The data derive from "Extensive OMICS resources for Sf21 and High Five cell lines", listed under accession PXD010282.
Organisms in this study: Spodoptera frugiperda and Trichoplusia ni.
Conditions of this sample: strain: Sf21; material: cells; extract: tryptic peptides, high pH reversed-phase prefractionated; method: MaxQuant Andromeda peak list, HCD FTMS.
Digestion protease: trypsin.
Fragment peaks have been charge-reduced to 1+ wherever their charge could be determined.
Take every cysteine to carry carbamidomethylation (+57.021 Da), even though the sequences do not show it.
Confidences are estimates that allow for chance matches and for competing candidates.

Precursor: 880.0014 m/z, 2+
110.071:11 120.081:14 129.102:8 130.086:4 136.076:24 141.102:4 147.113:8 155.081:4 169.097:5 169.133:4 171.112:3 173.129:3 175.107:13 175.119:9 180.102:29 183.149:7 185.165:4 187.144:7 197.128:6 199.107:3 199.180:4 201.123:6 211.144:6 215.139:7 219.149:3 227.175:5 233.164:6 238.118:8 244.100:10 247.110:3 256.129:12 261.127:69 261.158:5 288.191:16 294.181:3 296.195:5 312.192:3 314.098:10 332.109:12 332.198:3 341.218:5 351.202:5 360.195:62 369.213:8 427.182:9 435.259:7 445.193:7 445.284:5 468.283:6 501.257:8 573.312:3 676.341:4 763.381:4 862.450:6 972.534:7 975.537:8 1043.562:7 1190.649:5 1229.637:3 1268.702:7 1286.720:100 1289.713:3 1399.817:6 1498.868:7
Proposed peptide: LM[Oxidation]VIPTIIVW[Trp->Kynurenin]NGVQR - probable, 90%
Calculated monoisotopic mass: 1757.9862 Da; Intensity explained: 52%; Backbone bonds with an ion: 8 of 14; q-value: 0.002; Source protein: Thioredoxin domain-containing protein 17 (LOC118266698, A0A9R0D0G1); Residues the ladder does not order: L1-M2, P5-I7, N11-Q14
Identified fragments: 171.112: internal PT-CO, 175.119: y1, 183.149: internal IP-CO, 187.144: internal TI-CO, 197.128: b2-CH4SO, 199.107: internal PT, 199.180: internal II-CO, 211.144: internal IP, 215.139: internal TI, 227.175: internal II, 247.110: internal M[Oxidation]V, 261.127: b2, 294.181: internal IPT-H2O, 296.195: b3-CH4SO, 312.192: internal IPT, 332.198: a3, 360.195: b3, 573.312: y5, 763.381: y6, 862.450: y7, 975.537: y8, 1268.702: y11-H2O, 1286.720: y11, 1399.817: y12, 1498.868: y13